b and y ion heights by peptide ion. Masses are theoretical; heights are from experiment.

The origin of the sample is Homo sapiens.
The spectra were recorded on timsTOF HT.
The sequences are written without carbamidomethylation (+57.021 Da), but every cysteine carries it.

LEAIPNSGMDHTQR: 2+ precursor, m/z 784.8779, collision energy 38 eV
m/z 1165.531 intensiteit 300 b11
m/z 1142.501 intensiteit 550 y10
m/z 1045.448 intensiteit 236 y9
m/z 931.405 intensiteit 407 y8
m/z 844.373 intensiteit 236 y7
m/z 656.311 intensiteit 264 y5
m/z 541.284 intensiteit 293 y4
m/z 427.255 intensiteit 693 b4
m/z 404.225 intensiteit 571 y3
m/z 314.171 intensiteit 1000 b3

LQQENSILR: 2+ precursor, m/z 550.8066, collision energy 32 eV
m/z 987.522 intensiteit 625 y8
m/z 859.463 intensiteit 684 y7
m/z 731.405 intensiteit 345 y6
m/z 613.294 intensiteit 240 b5
m/z 602.362 intensiteit 474 y5
m/z 488.319 intensiteit 357 y4
m/z 401.287 intensiteit 754 y3
m/z 370.208 intensiteit 1000 b3
m/z 288.203 intensiteit 427 y2
m/z 242.150 intensiteit 678 b2

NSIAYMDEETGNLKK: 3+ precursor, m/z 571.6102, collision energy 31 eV
m/z 1033.516 intensiteit 434 y9
m/z 918.489 intensiteit 519 y8
m/z 789.446 intensiteit 538 y7
m/z 756.374 intensiteit 472 y13++
m/z 699.832 intensiteit 1000 y12++
m/z 664.314 intensiteit 708 y11++
m/z 660.404 intensiteit 528 y6
m/z 582.782 intensiteit 736 y10++
m/z 559.356 intensiteit 481 y5
m/z 502.335 intensiteit 745 y4
m/z 388.292 intensiteit 387 y3
m/z 386.203 intensiteit 566 b4

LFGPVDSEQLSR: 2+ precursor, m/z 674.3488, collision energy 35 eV
m/z 1087.538 intensiteit 426 y10
m/z 933.464 intensiteit 468 y8
m/z 834.395 intensiteit 575 y7
m/z 719.368 intensiteit 287 y6
m/z 716.361 intensiteit 479 b7
m/z 318.181 intensiteit 755 b3
m/z 261.160 intensiteit 1000 b2

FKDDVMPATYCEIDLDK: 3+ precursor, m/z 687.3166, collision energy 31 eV
m/z 1156.519 intensiteit 605 y9
m/z 1055.471 intensiteit 429 y8
m/z 1005.471 intensiteit 161 b9
m/z 904.423 intensiteit 224 b8
m/z 892.408 intensiteit 410 y7
m/z 835.376 intensiteit 473 y14++
m/z 736.333 intensiteit 683 b6
m/z 732.377 intensiteit 322 y6
m/z 662.808 intensiteit 215 y11++
m/z 614.282 intensiteit 517 y10++
m/z 605.293 intensiteit 439 b5
m/z 603.335 intensiteit 122 y5
m/z 578.763 intensiteit 454 y9++
m/z 503.239 intensiteit 566 b9++
m/z 490.251 intensiteit 415 y4
m/z 446.708 intensiteit 1000 y7++
m/z 417.197 intensiteit 527 b7++
m/z 375.224 intensiteit 366 y3
m/z 262.140 intensiteit 980 y2